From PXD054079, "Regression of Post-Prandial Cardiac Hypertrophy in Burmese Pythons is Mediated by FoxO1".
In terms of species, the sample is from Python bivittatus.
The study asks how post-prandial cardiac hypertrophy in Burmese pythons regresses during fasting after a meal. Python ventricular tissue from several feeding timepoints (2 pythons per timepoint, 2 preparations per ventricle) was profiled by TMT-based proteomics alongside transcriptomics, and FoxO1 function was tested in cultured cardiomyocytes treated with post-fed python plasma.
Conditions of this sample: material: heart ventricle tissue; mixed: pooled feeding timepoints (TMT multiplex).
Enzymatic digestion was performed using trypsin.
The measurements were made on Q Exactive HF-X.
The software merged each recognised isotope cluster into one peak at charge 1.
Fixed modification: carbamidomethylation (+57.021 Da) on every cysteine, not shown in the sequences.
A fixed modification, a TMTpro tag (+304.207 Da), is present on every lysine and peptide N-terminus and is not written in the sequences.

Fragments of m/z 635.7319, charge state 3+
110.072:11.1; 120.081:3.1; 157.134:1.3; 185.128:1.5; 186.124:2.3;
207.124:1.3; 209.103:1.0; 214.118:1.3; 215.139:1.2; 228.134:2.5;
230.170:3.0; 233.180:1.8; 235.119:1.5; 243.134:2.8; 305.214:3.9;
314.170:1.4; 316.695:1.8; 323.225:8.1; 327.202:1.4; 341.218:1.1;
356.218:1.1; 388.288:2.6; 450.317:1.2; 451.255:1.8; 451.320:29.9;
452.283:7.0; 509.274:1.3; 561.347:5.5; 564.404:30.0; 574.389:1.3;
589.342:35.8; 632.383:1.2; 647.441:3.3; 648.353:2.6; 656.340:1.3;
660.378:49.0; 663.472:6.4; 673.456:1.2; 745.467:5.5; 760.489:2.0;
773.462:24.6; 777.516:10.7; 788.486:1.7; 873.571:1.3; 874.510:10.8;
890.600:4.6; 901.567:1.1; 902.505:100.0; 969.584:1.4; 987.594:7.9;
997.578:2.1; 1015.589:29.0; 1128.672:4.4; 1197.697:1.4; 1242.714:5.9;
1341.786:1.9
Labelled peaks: 451.32 is y1 | 564.40 is y2 | 663.47 is y3 | 777.52 is y4 | 890.60 is y5 | 452.28 is b1 | 589.34 is b2 | 660.38 is b3 | 773.46 is b4 | 902.51 is b5 | 1015.59 is b6 | 1128.67 is b7 | 1242.71 is b8 | 1341.79 is b9 | 760.49 is y4-NH3 | 873.57 is y5-NH3 | 997.58 is b6-H2O | 561.35 is a2 | 632.38 is a3 | 745.47 is a4 | 874.51 is a5 | 987.59 is a6 | 157.13 is int(AL-CO) | 185.13 is int(AL) | 186.12 is int(NV-CO) | 209.10 is int(HA) | 214.12 is int(NV) | 215.14 is int(LE-CO) | 228.13 is int(LN) | 243.13 is int(LE) | 314.17 is int(ALE) | 327.20 is int(LNV) | 341.22 is int(ILN) | 356.22 is int(LEI) | 110.07 is imm(H) | 120.08 is imm(F) | 305.21 is cleaved tag
Putative IDs:
  FHALEILNVIK (almost certain, 99%)
Elemental formula: C78[13C]14H151N17[15N]4O21; Matched intensity: 91%; Bonds covered: 10 of 10; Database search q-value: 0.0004; Species: Python bivittatus; Neutral mass: 1904.174 Da; Stretches of unproven order: none